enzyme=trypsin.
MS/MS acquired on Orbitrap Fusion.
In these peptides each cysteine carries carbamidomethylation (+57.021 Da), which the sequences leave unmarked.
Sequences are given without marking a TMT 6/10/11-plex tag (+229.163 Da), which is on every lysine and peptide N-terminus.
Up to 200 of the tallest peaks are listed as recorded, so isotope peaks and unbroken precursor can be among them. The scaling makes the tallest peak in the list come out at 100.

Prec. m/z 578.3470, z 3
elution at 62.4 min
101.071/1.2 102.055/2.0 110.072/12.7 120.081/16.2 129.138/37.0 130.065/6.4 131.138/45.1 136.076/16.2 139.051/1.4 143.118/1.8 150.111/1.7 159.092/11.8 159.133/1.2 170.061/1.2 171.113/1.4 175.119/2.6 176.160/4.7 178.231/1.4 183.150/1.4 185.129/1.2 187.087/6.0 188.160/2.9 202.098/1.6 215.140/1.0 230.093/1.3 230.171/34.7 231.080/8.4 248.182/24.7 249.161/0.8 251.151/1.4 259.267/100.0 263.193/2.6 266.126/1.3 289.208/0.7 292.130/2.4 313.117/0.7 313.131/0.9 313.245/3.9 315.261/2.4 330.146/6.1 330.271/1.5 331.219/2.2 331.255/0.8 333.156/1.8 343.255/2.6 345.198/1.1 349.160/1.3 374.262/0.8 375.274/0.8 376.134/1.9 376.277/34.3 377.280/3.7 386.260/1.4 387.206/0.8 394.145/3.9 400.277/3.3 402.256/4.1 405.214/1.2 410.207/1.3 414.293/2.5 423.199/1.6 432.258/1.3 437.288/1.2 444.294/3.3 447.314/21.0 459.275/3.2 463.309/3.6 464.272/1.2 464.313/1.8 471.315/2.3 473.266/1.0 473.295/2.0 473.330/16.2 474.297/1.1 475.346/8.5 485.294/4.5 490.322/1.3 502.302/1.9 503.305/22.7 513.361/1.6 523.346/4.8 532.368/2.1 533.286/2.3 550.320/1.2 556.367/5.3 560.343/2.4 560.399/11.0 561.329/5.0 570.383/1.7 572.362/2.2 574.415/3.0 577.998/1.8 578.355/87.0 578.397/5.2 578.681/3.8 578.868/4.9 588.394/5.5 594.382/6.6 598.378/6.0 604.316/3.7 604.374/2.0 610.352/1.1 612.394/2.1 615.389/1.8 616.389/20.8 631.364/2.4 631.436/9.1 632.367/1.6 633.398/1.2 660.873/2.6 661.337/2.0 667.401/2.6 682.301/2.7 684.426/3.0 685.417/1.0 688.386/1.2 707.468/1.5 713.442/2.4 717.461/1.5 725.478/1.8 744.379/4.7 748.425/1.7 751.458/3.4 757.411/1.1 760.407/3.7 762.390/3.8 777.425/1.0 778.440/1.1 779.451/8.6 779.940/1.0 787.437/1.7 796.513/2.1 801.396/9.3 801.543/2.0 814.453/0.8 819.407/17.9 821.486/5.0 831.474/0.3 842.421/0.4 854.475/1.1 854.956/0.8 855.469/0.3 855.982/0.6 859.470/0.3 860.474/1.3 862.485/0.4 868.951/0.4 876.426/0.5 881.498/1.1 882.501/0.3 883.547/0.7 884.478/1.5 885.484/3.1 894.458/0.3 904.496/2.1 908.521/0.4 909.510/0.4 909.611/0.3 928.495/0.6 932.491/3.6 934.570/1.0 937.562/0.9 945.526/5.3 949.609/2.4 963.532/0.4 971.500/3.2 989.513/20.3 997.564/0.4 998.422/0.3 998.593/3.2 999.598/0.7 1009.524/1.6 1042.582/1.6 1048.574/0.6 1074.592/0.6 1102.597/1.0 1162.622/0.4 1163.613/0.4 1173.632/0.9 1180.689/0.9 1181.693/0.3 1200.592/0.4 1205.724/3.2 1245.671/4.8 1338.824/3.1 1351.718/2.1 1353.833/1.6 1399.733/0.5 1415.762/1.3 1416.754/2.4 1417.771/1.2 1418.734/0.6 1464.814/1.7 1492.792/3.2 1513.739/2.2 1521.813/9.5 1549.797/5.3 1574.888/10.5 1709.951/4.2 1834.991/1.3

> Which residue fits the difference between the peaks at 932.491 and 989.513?
The step is 57.022; glycine (G) has residue mass 57.021 and matches it.

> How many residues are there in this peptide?
14 residues in total.

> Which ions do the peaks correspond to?
y1+ +K 376.28, y2+ +A 447.31, y3+ +I 560.40, y4+ +A 631.44, y6+ +GL 801.54, b1+ +D 345.20, b4+ +STA 604.32, b5+ +G 661.34, b6+ +T 762.39, b7+ +G 819.41, b8+ +L 932.49, b9+ +G 989.51, b10+ +L 1102.60, b11+ +A 1173.63, b6-H2O+ 744.38, b7-H2O+ 801.40, b9-H2O+ 971.50, a8+ 904.50, cleaved tag 230.17, reporter 129.14, reporter 131.14, y1+ 13C 377.28

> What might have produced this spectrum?
DSTAGTGLGLAIAK (prob. 0.99)

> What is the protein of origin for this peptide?
Sensor histidine kinase YvrG (yvrG, O34989), residues 538 to 551.